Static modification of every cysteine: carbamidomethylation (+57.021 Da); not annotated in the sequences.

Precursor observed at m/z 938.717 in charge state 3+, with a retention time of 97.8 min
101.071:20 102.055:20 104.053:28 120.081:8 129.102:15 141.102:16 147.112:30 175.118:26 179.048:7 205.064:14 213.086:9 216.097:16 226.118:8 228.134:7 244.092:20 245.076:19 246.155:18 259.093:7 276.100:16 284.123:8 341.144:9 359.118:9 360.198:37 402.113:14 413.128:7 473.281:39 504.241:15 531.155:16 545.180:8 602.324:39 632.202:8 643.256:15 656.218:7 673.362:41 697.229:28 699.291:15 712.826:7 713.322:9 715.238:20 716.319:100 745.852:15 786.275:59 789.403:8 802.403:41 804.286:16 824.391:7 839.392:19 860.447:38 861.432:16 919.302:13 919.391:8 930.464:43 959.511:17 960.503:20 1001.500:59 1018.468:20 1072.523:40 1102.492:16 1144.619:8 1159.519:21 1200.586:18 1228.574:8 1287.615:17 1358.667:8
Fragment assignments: 175.118 is y1 | 246.155 is y2 | 360.198 is y3 | 473.281 is y4 | 602.324 is y5 | 673.362 is y6 | 802.403 is y7 | 930.464 is y8 | 1001.500 is y9 | 1072.523 is y10 | 1200.586 is y11 | 1287.615 is y12 | 1358.667 is y13 | 244.092 is b2 | 359.118 is b3 | 545.180 is b5 | 919.302 is b8 | 413.128 is b4-NH3 | 656.218 is b6-NH3 | 101.071 is a1 | 216.097 is a2 | 205.064 is int. GM[+15.9949] | 228.134 is int. IN | 276.100 is int. AGM[+15.9949] | 102.055 is imm(E) | 104.053 is imm(M)
Peptide call: QDDADQDMMMAGM[+15.9949]ASQAAQEAEINAR [35%]; or QDDADQDMMM[+15.9949]AGMASQAAQEAEINAR [30%]; or QDDADQDMM[+15.9949]MAGMASQAAQEAEINAR [25%]; or QDDADQDM[+15.9949]MMAGMASQAAQEAEINAR [5%]
These differ only in where the modification sits.

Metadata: Sample source (organism): Homo sapiens. Recorded for this sample: method: strong cation exchange fractionation; extract: strong cation exchange peptide fraction; fraction: SCX fraction 2. Enzyme used for proteolysis: trypsin. Ions fragmented via HCD.